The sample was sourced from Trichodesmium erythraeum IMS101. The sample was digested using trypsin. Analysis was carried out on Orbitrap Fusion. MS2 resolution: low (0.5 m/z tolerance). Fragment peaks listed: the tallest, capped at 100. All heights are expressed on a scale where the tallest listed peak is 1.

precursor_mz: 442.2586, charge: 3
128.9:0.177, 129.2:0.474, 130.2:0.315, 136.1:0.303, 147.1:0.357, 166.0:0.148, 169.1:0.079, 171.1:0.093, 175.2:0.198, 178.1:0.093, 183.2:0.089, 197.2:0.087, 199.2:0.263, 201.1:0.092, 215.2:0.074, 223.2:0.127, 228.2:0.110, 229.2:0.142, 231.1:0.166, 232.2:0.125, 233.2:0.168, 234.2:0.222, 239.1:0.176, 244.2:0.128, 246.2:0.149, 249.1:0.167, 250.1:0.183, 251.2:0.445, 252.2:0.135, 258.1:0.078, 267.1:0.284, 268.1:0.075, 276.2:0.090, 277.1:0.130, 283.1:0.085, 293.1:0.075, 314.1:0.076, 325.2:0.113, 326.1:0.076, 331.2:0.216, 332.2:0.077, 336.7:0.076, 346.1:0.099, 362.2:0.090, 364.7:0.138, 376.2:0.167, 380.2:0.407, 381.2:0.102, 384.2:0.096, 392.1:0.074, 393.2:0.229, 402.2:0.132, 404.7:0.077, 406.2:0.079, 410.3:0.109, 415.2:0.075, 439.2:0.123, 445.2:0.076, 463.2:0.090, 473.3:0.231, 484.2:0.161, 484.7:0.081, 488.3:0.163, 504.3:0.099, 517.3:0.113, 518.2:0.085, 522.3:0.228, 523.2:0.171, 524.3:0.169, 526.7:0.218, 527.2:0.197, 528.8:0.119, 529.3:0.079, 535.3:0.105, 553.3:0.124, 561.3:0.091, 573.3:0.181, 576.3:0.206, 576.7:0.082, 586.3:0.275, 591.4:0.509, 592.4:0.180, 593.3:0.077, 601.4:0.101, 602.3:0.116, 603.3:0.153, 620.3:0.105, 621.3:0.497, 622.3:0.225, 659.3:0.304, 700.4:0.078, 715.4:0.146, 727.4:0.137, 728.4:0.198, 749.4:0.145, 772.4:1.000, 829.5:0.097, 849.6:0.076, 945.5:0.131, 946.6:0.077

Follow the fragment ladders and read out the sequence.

The precursor m/z of 442.2586 at charge 3+ translates to a neutral mass of 1323.754 Da.

Starting from water plus a proton (19.018), the y series reads from the C-terminus:
y1 147.1: +128.1 = K/Q
y2 246.2: +99.1 = V
y3 393.2: +147.0 = F
y4 522.3: +129.1 = E
y5 621.3: +99.0 = V
y6 749.4: +128.1 = K/Q
y8 945.5: +196.1 = perhaps P + V (order unknown)
The whole peptide (MH+) lies 379.3 above the last y ion, matching a stretch of undetermined residues

b series, N-terminal end first, starting from the mass of a proton (1.007):
b2 251.2: +250.2 = perhaps H + L/I, or S + Y (order unknown)
b3 380.2: +129.0 = E
b5 576.3: +196.1 = perhaps P + V (order unknown)

Reading, N- to C-terminus: (250.2 Da)E(196.1 Da)(K/Q)VEFV(K/Q) (unresolved stretches are given as masses).

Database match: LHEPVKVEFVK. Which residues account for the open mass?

The gap of 250.2 is LH, calculated 250.143.
The gap of 196.1 is PV, calculated 196.121.
Peptide mass: 1323.755 Da (calculated).

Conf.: 0.99
Interpreted peaks:
- y1, 147.1
- y2, 246.2
- y3, 393.2
- y4, 522.3
- y5, 621.3
- y6, 749.4
- y8, 945.5
- y8++, 473.3
- y10+++, 404.7
- b2, 251.2
- b3, 380.2
- b4++, 239.1
- b5, 576.3
- b7++, 402.2
- y2-H2O, 228.2
- y2-NH3, 229.2
- y3-NH3, 376.2
- y4-H2O, 504.3
- b2-H2O, 233.2
- b3-H2O, 362.2
- b3 iso1, 381.2
- y5 iso1, 622.3
- y8 iso1, 946.6